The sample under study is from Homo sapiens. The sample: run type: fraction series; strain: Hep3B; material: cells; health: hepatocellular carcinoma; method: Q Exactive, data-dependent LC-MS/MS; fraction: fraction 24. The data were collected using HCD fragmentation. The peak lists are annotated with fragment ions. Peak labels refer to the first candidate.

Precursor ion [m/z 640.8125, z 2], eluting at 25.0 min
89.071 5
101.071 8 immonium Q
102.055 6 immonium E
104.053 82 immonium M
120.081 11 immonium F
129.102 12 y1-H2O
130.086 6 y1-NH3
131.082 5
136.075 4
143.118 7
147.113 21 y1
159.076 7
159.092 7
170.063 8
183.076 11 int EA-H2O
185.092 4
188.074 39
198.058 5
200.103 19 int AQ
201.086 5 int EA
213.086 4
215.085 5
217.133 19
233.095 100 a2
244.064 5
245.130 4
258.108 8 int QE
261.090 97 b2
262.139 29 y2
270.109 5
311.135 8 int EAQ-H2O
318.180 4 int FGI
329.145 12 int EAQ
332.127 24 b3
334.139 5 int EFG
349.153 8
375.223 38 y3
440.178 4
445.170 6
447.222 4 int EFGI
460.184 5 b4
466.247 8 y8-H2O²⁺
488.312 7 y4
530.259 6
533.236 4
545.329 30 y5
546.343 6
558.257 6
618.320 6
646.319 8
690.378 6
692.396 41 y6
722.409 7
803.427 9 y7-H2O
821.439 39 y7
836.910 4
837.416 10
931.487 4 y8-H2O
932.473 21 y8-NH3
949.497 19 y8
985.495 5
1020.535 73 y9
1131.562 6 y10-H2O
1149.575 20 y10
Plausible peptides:
1) MEAQEFGILDK, 99%
Elemental formula: C56H89N13O19S | Monoisotopic mass: 1279.6118 Da | Bond coverage: 10 of 10 | Species: Homo sapiens | Precursor neutral mass: 1279.610 Da | Order not fixed by the main ion series: none